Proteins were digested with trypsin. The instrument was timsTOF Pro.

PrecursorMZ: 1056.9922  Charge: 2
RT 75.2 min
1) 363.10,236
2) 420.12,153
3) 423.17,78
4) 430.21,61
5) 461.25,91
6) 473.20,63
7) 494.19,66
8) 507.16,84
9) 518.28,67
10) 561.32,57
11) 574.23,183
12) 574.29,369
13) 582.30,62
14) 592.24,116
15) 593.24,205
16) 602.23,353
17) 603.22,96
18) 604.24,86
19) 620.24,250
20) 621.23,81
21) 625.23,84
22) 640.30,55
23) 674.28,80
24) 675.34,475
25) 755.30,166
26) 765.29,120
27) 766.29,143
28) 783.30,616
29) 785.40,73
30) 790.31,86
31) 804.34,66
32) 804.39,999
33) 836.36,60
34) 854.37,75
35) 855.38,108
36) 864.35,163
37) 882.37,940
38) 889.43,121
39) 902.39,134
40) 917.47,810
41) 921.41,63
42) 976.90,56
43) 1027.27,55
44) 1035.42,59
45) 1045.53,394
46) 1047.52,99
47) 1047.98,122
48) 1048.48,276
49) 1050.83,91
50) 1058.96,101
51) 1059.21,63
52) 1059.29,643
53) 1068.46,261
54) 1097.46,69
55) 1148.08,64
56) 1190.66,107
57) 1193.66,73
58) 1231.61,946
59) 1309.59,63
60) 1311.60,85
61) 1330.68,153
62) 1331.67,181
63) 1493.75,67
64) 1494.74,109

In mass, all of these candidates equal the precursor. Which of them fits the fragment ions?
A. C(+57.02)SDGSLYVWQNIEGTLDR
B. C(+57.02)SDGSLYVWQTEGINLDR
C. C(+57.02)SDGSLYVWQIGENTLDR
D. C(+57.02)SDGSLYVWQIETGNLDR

Chosen: D (C(+57.02)SDGSLYVWQIETGNLDR).

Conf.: 99%
Interpreted peaks: 574.29 is y5, 675.34 is y6, 804.39 is y7, 917.47 is y8, 1045.53 is y9, 1231.61 is y10, 1330.68 is y11, 1493.75 is y12, 363.10 is b3, 420.12 is b4, 507.16 is b5, 620.24 is b6, 783.30 is b7, 882.37 is b8, 1068.46 is b9, 1309.59 is b11, 602.23 is b6-H2O, 765.29 is b7-H2O, 864.35 is b8-H2O, 592.24 is a6, 755.30 is a7, 854.37 is a8, 1047.98 is prec-H2O 2+, 1048.48 is prec-NH3 2+, 1494.74 is y12 isotope